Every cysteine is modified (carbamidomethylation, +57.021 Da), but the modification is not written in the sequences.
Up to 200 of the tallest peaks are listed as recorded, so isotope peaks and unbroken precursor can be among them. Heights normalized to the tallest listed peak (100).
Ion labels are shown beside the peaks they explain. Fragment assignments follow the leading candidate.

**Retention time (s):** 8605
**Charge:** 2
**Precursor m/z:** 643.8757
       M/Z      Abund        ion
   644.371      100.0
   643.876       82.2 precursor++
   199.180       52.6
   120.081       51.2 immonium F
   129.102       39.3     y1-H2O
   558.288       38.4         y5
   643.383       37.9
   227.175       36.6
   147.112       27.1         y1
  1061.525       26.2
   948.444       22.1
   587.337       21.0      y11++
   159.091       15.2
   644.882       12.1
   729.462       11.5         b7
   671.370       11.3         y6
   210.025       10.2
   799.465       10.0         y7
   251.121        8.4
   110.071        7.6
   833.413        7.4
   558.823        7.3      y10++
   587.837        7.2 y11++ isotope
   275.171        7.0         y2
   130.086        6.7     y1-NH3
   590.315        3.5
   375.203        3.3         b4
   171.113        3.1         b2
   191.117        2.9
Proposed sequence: IGFGLKLPGEQK
Probability correct: 99%
Other candidates: none
Mods: none
Formula: C60H99N15O16
Calculated mass: 1285.7394 Da
Explained intensity: 49%
Cleavages seen: 8 of 11
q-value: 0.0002
Protein match: Lipid A deacylase (pagL-II, Q88I47)
Species: Pseudomonas putida
Order taken from the database: F3-G4, P8-E10

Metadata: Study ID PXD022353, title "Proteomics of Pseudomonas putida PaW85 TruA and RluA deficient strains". The sample comes from Pseudomonas putida KT2440. The proteins underwent trypsin digestion. Instrument for these spectra: LTQ Orbitrap XL.